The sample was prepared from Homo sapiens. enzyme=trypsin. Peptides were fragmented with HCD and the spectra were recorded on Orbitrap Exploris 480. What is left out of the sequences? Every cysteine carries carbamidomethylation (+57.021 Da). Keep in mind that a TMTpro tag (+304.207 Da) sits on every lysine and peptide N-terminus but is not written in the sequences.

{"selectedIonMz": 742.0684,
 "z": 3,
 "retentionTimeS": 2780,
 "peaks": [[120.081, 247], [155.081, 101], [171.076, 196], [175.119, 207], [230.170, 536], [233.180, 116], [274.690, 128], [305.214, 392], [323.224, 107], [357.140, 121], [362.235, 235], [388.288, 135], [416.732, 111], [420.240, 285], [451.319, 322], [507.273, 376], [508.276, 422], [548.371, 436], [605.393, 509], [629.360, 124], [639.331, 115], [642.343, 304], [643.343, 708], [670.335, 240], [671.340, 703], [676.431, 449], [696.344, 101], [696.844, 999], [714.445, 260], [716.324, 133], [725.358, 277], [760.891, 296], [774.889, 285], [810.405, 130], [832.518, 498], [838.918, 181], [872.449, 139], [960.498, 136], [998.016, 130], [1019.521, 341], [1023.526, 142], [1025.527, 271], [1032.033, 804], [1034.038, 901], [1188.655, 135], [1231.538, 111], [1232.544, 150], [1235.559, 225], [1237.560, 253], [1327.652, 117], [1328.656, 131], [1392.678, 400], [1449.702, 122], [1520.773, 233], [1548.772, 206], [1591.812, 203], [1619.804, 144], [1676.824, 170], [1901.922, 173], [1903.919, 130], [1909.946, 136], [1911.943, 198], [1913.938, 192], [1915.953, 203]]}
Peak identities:
451.319  y1
548.371  y2
274.690  y2^2+
605.393  y3
676.431  y4
832.518  y6
1188.655  y10
362.235  b1
416.732  b6^2+
639.331  b11^2+
1392.678  b12
696.844  b12^2+
1449.702  b13
725.358  b13^2+
1548.772  b14
774.889  b14^2+
1619.804  b15
810.405  b15^2+
1676.824  b16
838.918  b16^2+
872.449  b7-17
1019.521  b8-17
1520.773  a14
1591.812  a15
357.140  P(+15.99)GAD internal
120.081  imm. F
305.214  tag ion
ID: GGP(+15.99)GSRGFP(+15.99)GADGVAGPK - fair, 65%; else something else - speculative, 35%
Precursor neutral mass: 2223.183 Da